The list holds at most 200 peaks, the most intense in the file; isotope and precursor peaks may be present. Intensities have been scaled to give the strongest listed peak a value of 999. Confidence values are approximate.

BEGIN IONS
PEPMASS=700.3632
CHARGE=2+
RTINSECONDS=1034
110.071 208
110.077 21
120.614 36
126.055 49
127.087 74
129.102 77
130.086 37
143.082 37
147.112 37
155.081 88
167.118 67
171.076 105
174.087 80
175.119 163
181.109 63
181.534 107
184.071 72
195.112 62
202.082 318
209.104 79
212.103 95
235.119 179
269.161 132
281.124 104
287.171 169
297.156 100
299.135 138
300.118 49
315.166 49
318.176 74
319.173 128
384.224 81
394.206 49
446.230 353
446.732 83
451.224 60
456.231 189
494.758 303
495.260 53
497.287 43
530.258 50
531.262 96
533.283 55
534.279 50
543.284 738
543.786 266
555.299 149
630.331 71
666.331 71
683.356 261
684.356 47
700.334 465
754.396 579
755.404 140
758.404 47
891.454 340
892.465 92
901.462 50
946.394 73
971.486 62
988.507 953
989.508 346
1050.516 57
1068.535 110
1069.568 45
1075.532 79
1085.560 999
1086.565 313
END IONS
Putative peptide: GGSLPPHAQVHGSR, high
Precursor mass error: +0.1 ppm
Intensity explained: 77%
Source protein: Basement membrane-specific heparan sulfate proteoglycan core protein (Hspg2, E9PZ16)
Protein positions: 2087-2100
Organism: Mus musculus
Fragment ions:
y1: 175.12
y3: 319.17
y4: 456.23
y5: 555.30
y6: 683.36
y7: 754.40
y8: 891.45
y8(2+): 446.23
y9: 988.51
y9(2+): 494.76
y10: 1085.56
y10(2+): 543.28
b3: 202.08
b4: 315.17
y6-NH3: 666.33
y9-NH3: 971.49
y10-NH3: 1068.54
y10-H2O(2+): 534.28
b3-H2O: 184.07
b4-H2O: 297.16
b5-H2O: 394.21
a3: 174.09
a4: 287.17
int. PP-CO: 167.12
int. HA-CO: 181.11
int. PP: 195.11
int. HA: 209.10
int. PH: 235.12
int. PHAQV: 533.28
Imm-H: 110.07
y8(2+) M+1: 446.73
y9(2+) M+1: 495.26
y10(2+) M+1: 543.79
y6 M+1: 684.36
y7 M+1: 755.40
y8 M+1: 892.47
y9 M+1: 989.51
y10 M+1: 1086.57

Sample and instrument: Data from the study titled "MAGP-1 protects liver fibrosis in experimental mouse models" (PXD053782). In terms of species, the sample is from Mus musculus. Sample details: material: liver extracellular matrix scaffold; genotype: wild type (Mfap2+/+ littermate); treatment: carbon tetrachloride (CCl4) injection; time: 8 weeks of CCl4; extract: decellularized insoluble matrix, in-solution digest. Proteolytic enzyme: trypsin. The instrument was LTQ Orbitrap Elite, and the fragmentation method was HCD.